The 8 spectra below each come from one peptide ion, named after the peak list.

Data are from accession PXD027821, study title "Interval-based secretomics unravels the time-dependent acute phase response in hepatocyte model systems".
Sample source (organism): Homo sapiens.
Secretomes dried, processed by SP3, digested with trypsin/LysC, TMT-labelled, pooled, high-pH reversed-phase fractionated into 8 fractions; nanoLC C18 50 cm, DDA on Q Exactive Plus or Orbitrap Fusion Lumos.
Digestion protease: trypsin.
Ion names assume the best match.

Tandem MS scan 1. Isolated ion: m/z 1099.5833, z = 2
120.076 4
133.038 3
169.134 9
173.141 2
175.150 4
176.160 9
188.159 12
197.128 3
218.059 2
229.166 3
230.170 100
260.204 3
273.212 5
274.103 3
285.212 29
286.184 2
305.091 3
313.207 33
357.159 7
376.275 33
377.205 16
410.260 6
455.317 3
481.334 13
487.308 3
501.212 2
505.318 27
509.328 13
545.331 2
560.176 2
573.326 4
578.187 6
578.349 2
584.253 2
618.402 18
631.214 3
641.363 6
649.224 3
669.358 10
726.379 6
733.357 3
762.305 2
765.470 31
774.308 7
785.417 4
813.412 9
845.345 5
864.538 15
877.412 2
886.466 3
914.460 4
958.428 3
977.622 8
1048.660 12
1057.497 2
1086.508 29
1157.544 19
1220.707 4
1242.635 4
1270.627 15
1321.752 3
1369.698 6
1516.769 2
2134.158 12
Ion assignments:
  230.170 cleaved tag
  274.103 int(TGD)
  305.091 int(C[Carbamidomethyl]GS)
  357.159 int(PVC[Carbamidomethyl])
  376.275 y1
  377.205 b1
  410.260 b2-CH4SO
  487.308 y2-H2O
  501.212 int(PVC[Carbamidomethyl]GS)
  505.318 y2
  509.328 b3-CH4SO
  545.331 a3
  573.326 b3
  618.402 y3
  669.358 b4-CH4SO
  726.379 b5-CH4SO
  733.357 b4
  765.470 y4
  813.412 b6-CH4SO
  864.538 y5
  877.412 b6
  914.460 b7-CH4SO
  977.622 y6
  1048.660 y7
  1086.508 b9-CH4SO
  1157.544 b10-CH4SO
  1220.707 y9
  1270.627 b11-CH4SO
  1321.752 y10
  1369.698 b12-CH4SO
  1516.769 b13-CH4SO
Candidate: [TMT6plex]-M[Oxidation]PVC[Carbamidomethyl]GSTGDALVFIEK[TMT6plex] (prob. 0.99)
Modifications: a TMT 6/10/11-plex tag on the N-terminus, oxidation on M1, carbamidomethylation on C4 and a TMT 6/10/11-plex tag on K16
Explained intensity: 67%
Backbone bonds with an ion: 12 of 15
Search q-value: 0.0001
Protein match: Reelin (RELN, P78509)
Protein's organism: Homo sapiens
Observed mass: 2197.152 Da
Residues whose order the peaks leave open: P2-V3, G5-S6, G8-D9

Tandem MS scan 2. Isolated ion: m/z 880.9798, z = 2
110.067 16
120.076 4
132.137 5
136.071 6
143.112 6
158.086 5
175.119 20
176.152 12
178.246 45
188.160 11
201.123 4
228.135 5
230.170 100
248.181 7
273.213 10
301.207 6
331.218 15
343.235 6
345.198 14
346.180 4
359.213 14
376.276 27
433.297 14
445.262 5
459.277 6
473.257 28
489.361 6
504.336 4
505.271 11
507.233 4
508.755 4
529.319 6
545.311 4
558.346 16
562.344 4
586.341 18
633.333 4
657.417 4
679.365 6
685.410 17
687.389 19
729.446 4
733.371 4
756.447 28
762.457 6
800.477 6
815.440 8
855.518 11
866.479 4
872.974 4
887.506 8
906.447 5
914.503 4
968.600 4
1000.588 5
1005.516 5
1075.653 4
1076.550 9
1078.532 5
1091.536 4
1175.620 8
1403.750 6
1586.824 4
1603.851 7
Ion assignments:
  175.119 y1
  230.170 cleaved tag
  331.218 a1
  359.213 b1
  445.262 a2
  473.257 b2
  558.346 a3
  586.341 b3
  633.333 y6
  657.417 a4
  685.410 b4
  756.447 b5
  855.518 b6
  906.447 y8
  968.600 b7
  1005.516 y9
  1076.550 y10
  1175.620 y11
Candidate: [TMT6plex]-ENLVAVLC[Carbamidomethyl]SNGSIR (prob. 0.99)
Modifications: a TMT 6/10/11-plex tag on the N-terminus and carbamidomethylation on C8
Explained intensity: 46%
Backbone bonds with an ion: 9 of 13
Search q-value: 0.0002
Protein match: WD repeat-containing protein 89 (WDR89, Q96FK6)
Protein's organism: Homo sapiens
Observed mass: 1759.945 Da
Residues whose order the peaks leave open: S9-I13

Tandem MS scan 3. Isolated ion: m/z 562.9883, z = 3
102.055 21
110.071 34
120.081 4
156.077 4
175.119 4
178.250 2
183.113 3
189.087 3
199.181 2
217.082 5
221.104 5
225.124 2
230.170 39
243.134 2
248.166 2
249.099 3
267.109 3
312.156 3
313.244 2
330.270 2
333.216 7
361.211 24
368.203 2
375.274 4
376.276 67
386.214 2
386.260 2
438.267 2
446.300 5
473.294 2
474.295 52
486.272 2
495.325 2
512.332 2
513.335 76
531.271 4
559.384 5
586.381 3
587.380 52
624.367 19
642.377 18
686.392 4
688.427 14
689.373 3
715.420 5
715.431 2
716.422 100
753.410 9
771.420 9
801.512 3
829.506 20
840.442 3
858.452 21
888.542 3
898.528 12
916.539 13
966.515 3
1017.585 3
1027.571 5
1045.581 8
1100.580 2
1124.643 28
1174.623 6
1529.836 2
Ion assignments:
  102.055 E immonium
  110.071 H immonium
  189.087 int(SE-CO)
  217.082 int(SE)
  225.124 int(LE-H2O)
  230.170 cleaved tag
  243.134 int(LE)
  249.099 int(EH-H2O)
  267.109 int(EH)
  333.216 a1
  361.211 b1
  376.276 y1
  386.214 y4(2+)
  446.300 a2
  474.295 b2
  486.272 y6(2+)
  495.325 y2-H2O
  513.335 y2
  559.384 a3
  587.380 b3
  624.367 y3-H2O
  642.377 y3
  688.427 a4
  716.422 b4
  753.410 y4-H2O
  771.420 y4
  801.512 a5
  829.506 b5
  840.442 y5-H2O
  858.452 y5
  888.542 a6
  898.528 b6-H2O
  916.539 b6
  1017.585 a7
  1027.571 b7-H2O
  1045.581 b7
  1100.580 y7
  1174.623 b8
Candidate: [TMT6plex]-MLLELSEEHK[TMT6plex] (prob. 0.99)
Modifications: a TMT 6/10/11-plex tag on the N-terminus and a TMT 6/10/11-plex tag on K10
Explained intensity: 87%
Backbone bonds with an ion: 9 of 9
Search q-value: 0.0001
Protein match: COMM domain-containing protein 2 (COMMD2, Q86X83)
Protein's organism: Homo sapiens
Observed mass: 1685.943 Da
Residues whose order the peaks leave open: none

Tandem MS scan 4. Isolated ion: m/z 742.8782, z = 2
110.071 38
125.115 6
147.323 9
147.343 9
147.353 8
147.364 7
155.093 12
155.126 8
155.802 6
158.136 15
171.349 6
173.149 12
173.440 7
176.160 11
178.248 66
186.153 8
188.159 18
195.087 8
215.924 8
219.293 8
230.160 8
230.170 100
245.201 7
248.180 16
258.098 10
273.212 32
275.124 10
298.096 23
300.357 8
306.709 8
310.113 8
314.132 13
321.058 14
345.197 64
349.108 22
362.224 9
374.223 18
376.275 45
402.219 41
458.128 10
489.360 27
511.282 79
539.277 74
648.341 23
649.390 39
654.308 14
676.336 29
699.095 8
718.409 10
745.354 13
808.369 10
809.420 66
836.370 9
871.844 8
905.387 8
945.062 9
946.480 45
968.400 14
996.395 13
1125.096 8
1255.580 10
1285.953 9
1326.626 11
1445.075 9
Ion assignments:
  110.071 H immonium
  195.087 int(GH)
  230.170 cleaved tag
  275.124 int(HH)
  298.096 int(HC[Carbamidomethyl])
  345.197 b1
  374.223 a2
  376.275 y1
  402.219 b2
  458.128 int(HC[Carbamidomethyl]C[Carbamidomethyl])
  489.360 y2
  511.282 a3
  539.277 b3
  648.341 a4
  649.390 y3
  676.336 b4
  808.369 a5
  809.420 y4
  836.370 b5
  946.480 y5
  968.400 a6
  996.395 b6
Candidate: [TMT6plex]-DGHHC[Carbamidomethyl]C[Carbamidomethyl]LK[TMT6plex] (prob. 0.99)
Modifications: a TMT 6/10/11-plex tag on the N-terminus, carbamidomethylation on C5, carbamidomethylation on C6 and a TMT 6/10/11-plex tag on K8
Explained intensity: 61%
Backbone bonds with an ion: 7 of 7
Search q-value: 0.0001
Protein match: Four and a half LIM domains protein 1 (FHL1, Q13642)
Protein's organism: Homo sapiens
Observed mass: 1483.742 Da
Residues whose order the peaks leave open: none

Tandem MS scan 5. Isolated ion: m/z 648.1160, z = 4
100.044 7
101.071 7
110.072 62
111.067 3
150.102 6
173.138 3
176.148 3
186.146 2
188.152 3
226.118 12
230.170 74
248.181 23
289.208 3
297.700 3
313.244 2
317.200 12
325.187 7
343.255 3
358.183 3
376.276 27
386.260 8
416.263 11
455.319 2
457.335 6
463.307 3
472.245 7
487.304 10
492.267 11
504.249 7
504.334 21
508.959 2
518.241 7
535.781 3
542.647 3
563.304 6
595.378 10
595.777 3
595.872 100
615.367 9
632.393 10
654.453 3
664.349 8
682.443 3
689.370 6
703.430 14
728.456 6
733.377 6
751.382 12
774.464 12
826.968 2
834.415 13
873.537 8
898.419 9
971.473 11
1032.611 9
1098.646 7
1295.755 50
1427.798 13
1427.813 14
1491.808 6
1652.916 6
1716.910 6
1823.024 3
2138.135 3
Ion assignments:
  101.071 Q immonium
  110.072 H immonium
  230.170 cleaved tag
  325.187 int(PQV)
  376.276 y1
  487.304 y2-NH3
  492.267 b2
  504.334 y2
  518.241 b7(2+)
  563.304 b3
  615.367 y3-NH3
  632.393 y3
  664.349 b4
  682.443 int(VK[TMT6plex]PQ)
  703.430 y4
  728.456 y9(2+)
  733.377 b5-H2O
  751.382 b5
  774.464 y5
  834.415 b6-CH4SO
  873.537 y6
  898.419 b6
  971.473 b7-CH4SO
  1098.646 y8
  1427.798 b9-CH4SO
  1491.808 b9
  1652.916 b11-CH4SO
  1716.910 b11
  1823.024 b13-CH4SO
Candidate: [TMT6plex]-FDATSM[Oxidation]HVK[TMT6plex]PQVAAQQK[TMT6plex] (prob. 0.99)
Modifications: a TMT 6/10/11-plex tag on the N-terminus, oxidation on M6, a TMT 6/10/11-plex tag on K9 and a TMT 6/10/11-plex tag on K17
Explained intensity: 54%
Backbone bonds with an ion: 14 of 16
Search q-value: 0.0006
Protein match: Villin-1 (VIL1, P09327)
Protein's organism: Homo sapiens
Observed mass: 2588.435 Da
Residues whose order the peaks leave open: F1-D2, P10-Q11

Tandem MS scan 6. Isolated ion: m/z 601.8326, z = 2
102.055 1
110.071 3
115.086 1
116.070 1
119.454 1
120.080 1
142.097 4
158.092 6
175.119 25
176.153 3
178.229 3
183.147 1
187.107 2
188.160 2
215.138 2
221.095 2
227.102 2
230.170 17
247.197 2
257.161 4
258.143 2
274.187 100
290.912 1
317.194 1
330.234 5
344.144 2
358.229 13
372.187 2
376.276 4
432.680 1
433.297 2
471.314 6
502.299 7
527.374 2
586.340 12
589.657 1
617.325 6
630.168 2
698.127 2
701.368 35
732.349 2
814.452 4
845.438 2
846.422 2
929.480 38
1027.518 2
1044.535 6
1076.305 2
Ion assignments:
  158.092 y1-NH3
  175.119 y1
  230.170 cleaved tag
  257.161 y2-NH3
  274.187 y2
  330.234 a1
  344.144 int(IDD)
  358.229 b1
  372.187 y3-NH3
  471.314 b2
  502.299 y4
  586.340 b3
  617.325 y5
  701.368 b4
  732.349 y6
  814.452 b5
  845.438 y7
  929.480 b6
Candidate: [TMT6plex]-QIDDIDVR (prob. 0.99)
Modifications: a TMT 6/10/11-plex tag on the N-terminus
Explained intensity: 83%
Backbone bonds with an ion: 7 of 7
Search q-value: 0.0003
Protein match: Apolipoprotein B-100 (APOB, P04114)
Protein's organism: Homo sapiens
Observed mass: 1201.651 Da
Residues whose order the peaks leave open: none

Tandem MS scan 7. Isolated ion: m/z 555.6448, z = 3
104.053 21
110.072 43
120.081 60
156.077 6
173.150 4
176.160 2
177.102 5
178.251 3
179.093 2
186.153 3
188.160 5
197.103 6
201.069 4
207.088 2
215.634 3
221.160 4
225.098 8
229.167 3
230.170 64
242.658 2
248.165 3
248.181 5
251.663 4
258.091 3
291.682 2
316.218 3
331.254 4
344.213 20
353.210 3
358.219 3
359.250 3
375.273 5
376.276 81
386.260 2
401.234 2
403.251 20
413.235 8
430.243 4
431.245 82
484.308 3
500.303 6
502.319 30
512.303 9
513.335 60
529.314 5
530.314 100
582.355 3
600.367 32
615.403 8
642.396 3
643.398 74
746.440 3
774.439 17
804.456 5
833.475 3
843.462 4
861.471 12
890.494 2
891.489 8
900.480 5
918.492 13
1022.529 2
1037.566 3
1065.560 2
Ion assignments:
  104.053 M immonium
  110.072 H immonium
  120.081 F immonium
  197.103 int(SH-CO)
  207.088 int(SH-H2O)
  225.098 int(SH)
  230.170 cleaved tag
  291.682 y3-H2O(2+)
  316.218 a1
  344.213 b1
  359.250 y1-NH3
  376.276 y1
  403.251 a2
  413.235 b2-H2O
  431.245 b2
  502.319 a3
  512.303 b3-H2O
  513.335 y2
  530.314 b3
  582.355 y3-H2O
  600.367 y3
  615.403 a4
  643.398 b4
  746.440 a5
  774.439 b5
  804.456 y5
  833.475 a6
  843.462 b6-H2O
  861.471 b6
  890.494 a7
  891.489 y6
  900.480 b7-H2O
  918.492 b7
  1022.529 y7
  1037.566 a8
  1065.560 b8
Candidate: [TMT6plex]-NSVLMSGFSHK[TMT6plex] (prob. 0.99)
Modifications: a TMT 6/10/11-plex tag on the N-terminus and a TMT 6/10/11-plex tag on K11
Explained intensity: 89%
Backbone bonds with an ion: 10 of 10
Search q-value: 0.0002
Protein match: AMP deaminase 2 (AMPD2, Q01433)
Protein's organism: Homo sapiens
Observed mass: 1663.913 Da
Residues whose order the peaks leave open: none

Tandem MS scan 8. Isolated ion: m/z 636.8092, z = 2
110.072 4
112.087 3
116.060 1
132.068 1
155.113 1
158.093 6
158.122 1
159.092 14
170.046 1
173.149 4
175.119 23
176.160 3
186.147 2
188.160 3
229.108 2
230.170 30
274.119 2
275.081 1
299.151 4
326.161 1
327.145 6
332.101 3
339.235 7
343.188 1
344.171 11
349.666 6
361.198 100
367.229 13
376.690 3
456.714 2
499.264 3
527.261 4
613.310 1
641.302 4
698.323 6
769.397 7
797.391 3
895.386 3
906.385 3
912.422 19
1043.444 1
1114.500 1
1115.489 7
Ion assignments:
  110.072 H immonium
  112.087 R-NH3 immonium
  158.093 y1-NH3
  159.092 W immonium
  175.119 y1
  230.170 cleaved tag
  275.081 int(C[Carbamidomethyl]N)
  332.101 int(C[Carbamidomethyl]NG)
  339.235 a1
  343.188 y2-H2O
  344.171 y2-NH3
  349.666 b4(2+)
  361.198 y2
  367.229 b1
  456.714 b6(2+)
  499.264 a2
  527.261 b2
  613.310 a3
  641.302 b3
  698.323 b4
  769.397 a5
  797.391 b5
  895.386 b6-NH3
  906.385 y7
  912.422 b6
Candidate: [TMT6plex]-HC[Carbamidomethyl]NGVDWR (prob. 0.99)
Modifications: a TMT 6/10/11-plex tag on the N-terminus and carbamidomethylation on C2
Explained intensity: 86%
Backbone bonds with an ion: 7 of 7
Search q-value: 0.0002
Protein match: Eukaryotic translation initiation factor 3 subunit D (EIF3D, O15371)
Protein's organism: Homo sapiens
Observed mass: 1271.604 Da
Residues whose order the peaks leave open: none